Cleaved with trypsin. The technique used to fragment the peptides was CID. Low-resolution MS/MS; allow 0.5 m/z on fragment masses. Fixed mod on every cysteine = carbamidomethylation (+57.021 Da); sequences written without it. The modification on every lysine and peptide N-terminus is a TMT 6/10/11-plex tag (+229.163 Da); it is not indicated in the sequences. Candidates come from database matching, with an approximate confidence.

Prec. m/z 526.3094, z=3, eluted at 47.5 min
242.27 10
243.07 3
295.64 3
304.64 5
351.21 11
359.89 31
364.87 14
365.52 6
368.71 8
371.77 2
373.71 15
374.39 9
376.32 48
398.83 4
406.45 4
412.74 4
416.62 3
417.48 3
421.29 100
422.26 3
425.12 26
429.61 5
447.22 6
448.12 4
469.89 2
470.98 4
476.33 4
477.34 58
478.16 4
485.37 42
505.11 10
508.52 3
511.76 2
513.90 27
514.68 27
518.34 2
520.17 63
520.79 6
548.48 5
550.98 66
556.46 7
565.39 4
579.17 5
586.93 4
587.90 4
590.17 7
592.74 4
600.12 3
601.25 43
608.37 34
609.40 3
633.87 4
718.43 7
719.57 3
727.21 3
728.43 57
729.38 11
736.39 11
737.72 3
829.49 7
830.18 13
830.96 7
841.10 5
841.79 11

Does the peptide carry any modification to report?
No, none.

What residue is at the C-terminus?
Lysine (K).

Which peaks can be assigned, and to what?
- 376.32: y1
- 477.34: y2
- 608.37: y3
- 736.39: y4
- 425.12: y5++
- 728.43: b5
- 364.87: b5++
- 421.29: b6++
- 485.37: b7++
- 550.98: b8++
- 601.25: b9++
- 718.43: y4-H2O
- 478.16: y2 isotope
- 609.40: y3 isotope
- 719.57: y4-H2O isotope
- 729.38: b5 isotope

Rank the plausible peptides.
AADLQIQMTK [confident]

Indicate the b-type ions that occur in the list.
b5, b6, b7, b8 and b9.

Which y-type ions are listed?
y1, y2, y3, y4 and y5.

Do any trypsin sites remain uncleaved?
No site was missed.